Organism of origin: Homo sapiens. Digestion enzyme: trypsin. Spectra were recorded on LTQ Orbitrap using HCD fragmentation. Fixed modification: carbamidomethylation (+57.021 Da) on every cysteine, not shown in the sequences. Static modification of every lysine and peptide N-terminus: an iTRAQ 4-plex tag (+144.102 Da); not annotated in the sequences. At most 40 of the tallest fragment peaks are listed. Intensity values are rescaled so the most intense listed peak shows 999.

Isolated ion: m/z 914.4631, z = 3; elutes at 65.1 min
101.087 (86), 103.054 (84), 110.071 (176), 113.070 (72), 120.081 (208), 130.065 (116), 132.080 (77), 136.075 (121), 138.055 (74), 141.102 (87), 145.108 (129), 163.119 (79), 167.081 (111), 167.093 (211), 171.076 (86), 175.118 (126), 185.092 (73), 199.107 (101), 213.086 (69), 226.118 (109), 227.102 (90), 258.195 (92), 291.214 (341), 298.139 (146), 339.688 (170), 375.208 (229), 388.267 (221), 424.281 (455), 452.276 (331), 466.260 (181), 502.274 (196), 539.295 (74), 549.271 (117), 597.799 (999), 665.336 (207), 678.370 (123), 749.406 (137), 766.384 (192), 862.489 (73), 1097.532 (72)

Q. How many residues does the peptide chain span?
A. Peptide length = 25 residues.

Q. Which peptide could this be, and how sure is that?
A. LGHPEALSAGTGSPQPPSFTYAQQR (secure)

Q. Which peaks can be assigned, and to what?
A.
Imm-H: 110.071
Imm-F: 120.081
Imm-Y: 136.075
cleaved tag: 145.108
int. SP-H2O: 167.081
y1: 175.118
int. SP: 185.092
int. PE-CO: 199.107
int. PQ: 226.118
int. PE: 227.102
b1: 258.195
int. PEA: 298.139
b5²⁺: 339.688
b6²⁺: 375.208
a3: 424.281
b3: 452.276
b8-H2O²⁺: 466.260
y4: 502.274
b10²⁺: 539.295
y9²⁺: 549.271
y10²⁺: 597.799
y5: 665.336
b5: 678.370
b6: 749.406
y6: 766.384
b7: 862.489
y9: 1097.532

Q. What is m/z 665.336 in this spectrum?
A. The ion at m/z 665.336 is y5, corresponding to the last 5 residues (YAQQR), charge 1+.

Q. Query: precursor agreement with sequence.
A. The calculated m/z is 914.4636, so the error is -0.6 ppm.

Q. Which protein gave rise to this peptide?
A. Zyxin (ZYX, Q15942), residues 296 to 320.